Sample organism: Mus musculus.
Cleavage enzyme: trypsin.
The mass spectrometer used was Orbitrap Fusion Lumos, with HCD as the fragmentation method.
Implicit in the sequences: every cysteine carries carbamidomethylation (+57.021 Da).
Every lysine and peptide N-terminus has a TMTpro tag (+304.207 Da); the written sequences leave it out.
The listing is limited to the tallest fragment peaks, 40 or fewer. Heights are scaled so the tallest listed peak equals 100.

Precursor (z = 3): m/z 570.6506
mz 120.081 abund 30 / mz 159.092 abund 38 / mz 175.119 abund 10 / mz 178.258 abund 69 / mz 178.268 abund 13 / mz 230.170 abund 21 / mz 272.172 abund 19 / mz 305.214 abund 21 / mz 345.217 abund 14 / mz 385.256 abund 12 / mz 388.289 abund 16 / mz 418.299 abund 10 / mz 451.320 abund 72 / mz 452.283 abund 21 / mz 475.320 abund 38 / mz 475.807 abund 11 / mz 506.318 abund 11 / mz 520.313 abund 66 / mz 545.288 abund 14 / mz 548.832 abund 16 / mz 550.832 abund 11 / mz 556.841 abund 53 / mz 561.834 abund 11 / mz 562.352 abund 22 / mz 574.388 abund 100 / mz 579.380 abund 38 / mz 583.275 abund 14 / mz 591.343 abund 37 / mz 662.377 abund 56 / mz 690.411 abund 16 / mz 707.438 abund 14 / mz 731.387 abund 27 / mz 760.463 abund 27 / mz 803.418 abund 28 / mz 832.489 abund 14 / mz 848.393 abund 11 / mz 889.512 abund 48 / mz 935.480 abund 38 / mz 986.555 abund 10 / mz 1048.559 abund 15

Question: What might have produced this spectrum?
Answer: {"TNAALGFSQMLPR": 0.99}

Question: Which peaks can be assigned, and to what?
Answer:
175.119,y1+ +R
272.172,y2+ +P
385.256,y3+ +L
731.387,y6+ +SQM
935.480,y8+ +GF
1048.559,y9+ +L
591.343,b3+ +TNA
662.377,b4+ +A
832.489,b6+ +LG
120.081,Imm-F
305.214,cleaved tag

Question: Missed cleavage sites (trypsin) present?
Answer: No missed sites.

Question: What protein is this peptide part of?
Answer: Mitochondrial inner membrane m-AAA protease component paraplegin (Spg7, Q3ULF4), residues 600 to 612.

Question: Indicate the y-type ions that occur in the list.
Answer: y1, y2, y3, y6, y8 and y9.